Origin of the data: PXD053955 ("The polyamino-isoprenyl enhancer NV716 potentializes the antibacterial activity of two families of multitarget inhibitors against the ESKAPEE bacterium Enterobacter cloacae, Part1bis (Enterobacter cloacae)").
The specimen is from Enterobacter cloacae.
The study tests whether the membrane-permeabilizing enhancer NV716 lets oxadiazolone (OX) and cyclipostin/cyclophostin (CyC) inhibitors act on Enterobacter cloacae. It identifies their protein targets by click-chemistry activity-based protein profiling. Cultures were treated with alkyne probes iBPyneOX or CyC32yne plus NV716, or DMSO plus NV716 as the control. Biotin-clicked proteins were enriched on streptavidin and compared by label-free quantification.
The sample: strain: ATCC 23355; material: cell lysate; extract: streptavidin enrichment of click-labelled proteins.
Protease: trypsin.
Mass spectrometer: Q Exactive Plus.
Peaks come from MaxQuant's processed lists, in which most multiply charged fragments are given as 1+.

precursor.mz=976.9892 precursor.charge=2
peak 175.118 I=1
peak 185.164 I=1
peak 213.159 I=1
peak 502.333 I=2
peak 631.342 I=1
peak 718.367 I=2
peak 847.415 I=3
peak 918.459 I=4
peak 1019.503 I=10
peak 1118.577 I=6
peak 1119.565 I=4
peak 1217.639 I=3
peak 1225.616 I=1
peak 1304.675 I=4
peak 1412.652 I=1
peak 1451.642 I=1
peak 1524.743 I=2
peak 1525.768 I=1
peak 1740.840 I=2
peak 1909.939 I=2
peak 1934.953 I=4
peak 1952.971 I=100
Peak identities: precursor 1952.971, y10 1019.503, y11 1118.577, y9 918.459, y13 1304.675, y12 1217.639, y8 847.415, y17 1740.840, y15 1524.743, y7 718.367, b2 213.159, a2 185.164, y6 631.342
Proposed sequence: LVSEGYSVVTAESGQEGLK
Estimated confidence: highly likely
Calculated mass: 1951.9739 Da | Mass error: -5.1 ppm | Matched intensity: 89% | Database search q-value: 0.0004 | Observed mass: 1951.964 Da | Order not fixed by the main ion series: L1-V2, S3-E4, G5-Y6, G14-K19